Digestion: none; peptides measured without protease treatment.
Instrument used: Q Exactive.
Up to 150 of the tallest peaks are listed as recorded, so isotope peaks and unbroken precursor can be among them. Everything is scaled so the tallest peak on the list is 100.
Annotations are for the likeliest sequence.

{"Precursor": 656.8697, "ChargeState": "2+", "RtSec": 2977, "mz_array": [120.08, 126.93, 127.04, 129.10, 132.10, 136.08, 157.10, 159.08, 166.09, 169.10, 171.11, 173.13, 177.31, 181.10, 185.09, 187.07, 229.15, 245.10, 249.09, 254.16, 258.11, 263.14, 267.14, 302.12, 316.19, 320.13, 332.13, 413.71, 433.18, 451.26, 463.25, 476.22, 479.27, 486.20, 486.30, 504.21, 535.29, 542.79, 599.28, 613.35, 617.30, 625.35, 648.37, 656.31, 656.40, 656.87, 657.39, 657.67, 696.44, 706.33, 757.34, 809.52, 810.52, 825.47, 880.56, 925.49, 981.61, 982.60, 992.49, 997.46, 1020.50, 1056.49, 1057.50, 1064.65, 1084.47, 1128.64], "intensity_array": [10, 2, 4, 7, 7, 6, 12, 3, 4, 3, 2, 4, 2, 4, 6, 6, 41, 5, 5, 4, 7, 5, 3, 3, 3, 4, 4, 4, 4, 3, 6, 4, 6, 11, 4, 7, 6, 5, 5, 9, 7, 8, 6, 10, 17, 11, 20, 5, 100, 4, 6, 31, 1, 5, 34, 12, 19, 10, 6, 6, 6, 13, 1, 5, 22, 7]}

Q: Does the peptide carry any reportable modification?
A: Yes. Reportable: oxidation on M3.

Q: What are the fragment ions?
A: 132.10 is y1, 157.10 is a2, 185.09 is b2, 229.15 is y2, 245.10 is internal PM(ox), 249.09 is internal M(ox)T, 302.12 is internal M(ox)TA-H2O, 320.13 is internal M(ox)TA, 332.13 is b3, 433.18 is b4, 476.22 is a5, 486.20 is b5-H2O, 486.30 is y4, 504.21 is b5, 542.79 is b10 2+, 599.28 is b6-H2O, 613.35 is y11 2+, 617.30 is b6, 696.44 is y6, 809.52 is y7, 810.52 is y7 13C, 880.56 is y8, 981.61 is y9, 1064.65 is y10-CH4SO, 1128.64 is y10

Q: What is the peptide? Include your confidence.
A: SPM(ox)TALPLRTPL, very strong

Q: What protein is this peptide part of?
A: Zinc finger protein RFP (TRIM27, P14373), residues 422 to 433.

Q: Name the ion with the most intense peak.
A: The ion observed at m/z 696.44 is y6. It represents the last 6 residues (PLRTPL), charge 1+.

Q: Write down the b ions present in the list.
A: b2, b3, b4, b5, b6 and b10.

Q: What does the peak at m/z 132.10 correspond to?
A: The peak at m/z 132.10 is the ion y1, which here means the last residue (L), charge 1+.